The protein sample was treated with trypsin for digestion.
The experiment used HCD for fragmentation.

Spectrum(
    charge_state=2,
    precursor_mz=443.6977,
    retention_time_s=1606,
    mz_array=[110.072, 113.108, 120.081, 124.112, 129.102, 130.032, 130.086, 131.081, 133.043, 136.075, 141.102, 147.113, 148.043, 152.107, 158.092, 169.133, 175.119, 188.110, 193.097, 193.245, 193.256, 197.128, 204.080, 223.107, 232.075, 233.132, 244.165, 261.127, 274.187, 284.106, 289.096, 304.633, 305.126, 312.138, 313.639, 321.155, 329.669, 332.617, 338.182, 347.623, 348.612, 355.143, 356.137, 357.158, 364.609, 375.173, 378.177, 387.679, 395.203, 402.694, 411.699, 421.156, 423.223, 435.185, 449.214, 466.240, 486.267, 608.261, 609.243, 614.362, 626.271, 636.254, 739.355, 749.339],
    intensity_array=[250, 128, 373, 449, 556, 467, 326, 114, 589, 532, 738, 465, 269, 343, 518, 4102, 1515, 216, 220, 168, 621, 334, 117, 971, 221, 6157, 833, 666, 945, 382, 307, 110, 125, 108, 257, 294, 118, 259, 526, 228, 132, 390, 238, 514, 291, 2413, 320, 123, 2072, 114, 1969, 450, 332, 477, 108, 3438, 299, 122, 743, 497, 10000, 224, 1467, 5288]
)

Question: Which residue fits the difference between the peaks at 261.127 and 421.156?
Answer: Difference 160.029, in line with cysteine (C) with carbamidomethylation (residue mass 160.031).

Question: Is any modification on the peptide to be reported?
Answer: The answer is yes: oxidation on M1 and carbamidomethylation on C3.

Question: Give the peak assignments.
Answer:
ion	m/z
y1	175.119
y2	338.182
y3	395.203
y4	466.240
y5	626.271
y5^2	313.639
y6	739.355
b2	261.127
b3	421.156
y1-NH3	158.092
y2-NH3	321.155
y3-NH3	378.177
y4-NH3	449.214
y5-NH3	609.243
y5-NH3^2	305.126
b2-CH4SO	197.128
b3-CH4SO	357.158
a2	233.132
prec-CH4SO^2	411.699
prec-NH3^2	435.185
int. C[Carbamidomethyl]A-CO	204.080
int. C[Carbamidomethyl]A	232.075
int. C[Carbamidomethyl]AG	289.096
C(cam) immonium	133.043
Y immonium	136.075

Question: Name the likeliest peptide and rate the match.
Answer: {"M[Oxidation]IC[Carbamidomethyl]AGYR": 0.98}

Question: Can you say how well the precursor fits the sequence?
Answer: The m/z calculates to 443.6991, so the error is -3.2 ppm.

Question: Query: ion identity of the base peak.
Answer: mz=626.271; ion=y5; description=the last 5 residues (CAGYR), charge 1+